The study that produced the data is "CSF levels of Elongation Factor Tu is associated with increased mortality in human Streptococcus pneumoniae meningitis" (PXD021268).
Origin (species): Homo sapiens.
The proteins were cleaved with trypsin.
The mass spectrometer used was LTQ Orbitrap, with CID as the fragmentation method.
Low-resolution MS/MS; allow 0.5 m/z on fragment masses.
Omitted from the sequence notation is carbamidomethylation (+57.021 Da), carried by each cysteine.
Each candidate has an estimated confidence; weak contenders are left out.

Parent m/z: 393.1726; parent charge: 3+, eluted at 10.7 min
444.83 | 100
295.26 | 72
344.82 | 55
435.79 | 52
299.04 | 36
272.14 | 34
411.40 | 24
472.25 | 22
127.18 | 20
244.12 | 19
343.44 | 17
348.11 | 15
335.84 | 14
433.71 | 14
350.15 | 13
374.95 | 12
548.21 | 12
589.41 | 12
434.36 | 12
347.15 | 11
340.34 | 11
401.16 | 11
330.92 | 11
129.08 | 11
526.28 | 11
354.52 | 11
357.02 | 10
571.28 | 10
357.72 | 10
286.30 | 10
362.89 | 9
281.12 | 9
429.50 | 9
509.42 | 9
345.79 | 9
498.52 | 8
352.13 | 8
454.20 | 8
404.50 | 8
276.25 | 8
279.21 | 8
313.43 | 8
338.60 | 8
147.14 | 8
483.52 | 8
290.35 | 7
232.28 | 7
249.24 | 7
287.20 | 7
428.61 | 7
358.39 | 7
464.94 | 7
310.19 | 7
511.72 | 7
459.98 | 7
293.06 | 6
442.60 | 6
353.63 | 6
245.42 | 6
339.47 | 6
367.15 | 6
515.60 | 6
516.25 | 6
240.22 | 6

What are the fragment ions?
147.14 y1 +K, 244.12 y2 +P, 429.50 y4 +GK, 344.82 y6 2+ +VC, 444.83 y8 2+ +EA, 290.35 b2 +EC, 272.14 b2-H2O, 401.16 b3-H2O, 472.25 b4-H2O, 295.26 y5 2+ or b5 2+, 589.41 y5 or b5

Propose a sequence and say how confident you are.
ECEAVCGKPK [0.99]